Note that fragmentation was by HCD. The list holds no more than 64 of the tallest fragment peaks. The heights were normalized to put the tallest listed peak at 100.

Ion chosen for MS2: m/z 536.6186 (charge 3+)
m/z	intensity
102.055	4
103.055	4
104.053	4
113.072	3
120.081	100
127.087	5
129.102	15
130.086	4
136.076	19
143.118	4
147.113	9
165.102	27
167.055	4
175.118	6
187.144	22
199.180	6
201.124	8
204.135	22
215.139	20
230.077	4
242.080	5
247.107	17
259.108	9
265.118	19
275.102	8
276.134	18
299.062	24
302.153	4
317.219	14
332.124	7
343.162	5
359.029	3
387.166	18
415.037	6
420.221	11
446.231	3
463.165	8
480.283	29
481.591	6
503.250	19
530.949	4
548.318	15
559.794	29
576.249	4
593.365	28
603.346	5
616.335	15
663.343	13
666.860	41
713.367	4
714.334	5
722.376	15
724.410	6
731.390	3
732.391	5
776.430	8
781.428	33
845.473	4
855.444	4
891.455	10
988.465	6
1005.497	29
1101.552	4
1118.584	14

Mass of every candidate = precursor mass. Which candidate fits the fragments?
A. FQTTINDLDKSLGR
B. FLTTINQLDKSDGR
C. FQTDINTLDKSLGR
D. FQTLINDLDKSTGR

Candidate D. b and y ions matched in the spectrum: 4 for A, 1 for B, 4 for C and 15 for D.

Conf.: 99%
Matched peaks:
175.118  y_1 +R
420.221  y_4 +STG
548.318  y_5 +K
663.343  y_6 +D
776.430  y_7 +L
891.455  y_8 +D
446.231  y_8²⁺
1005.497  y_9 +N
503.250  y_9²⁺
1118.584  y_10 +I
559.794  y_10²⁺
616.335  y_11²⁺ +L
666.860  y_12²⁺ +T
276.134  b_2 +FQ
603.346  b_5 +TLI
988.465  y_9-NH3
1101.552  y_10-NH3
722.376  y_13-NH3²⁺
259.108  b_2-NH3
187.144  internal TL-CO
215.139  internal TL
230.077  internal ND
343.162  internal IND
120.081  immonium F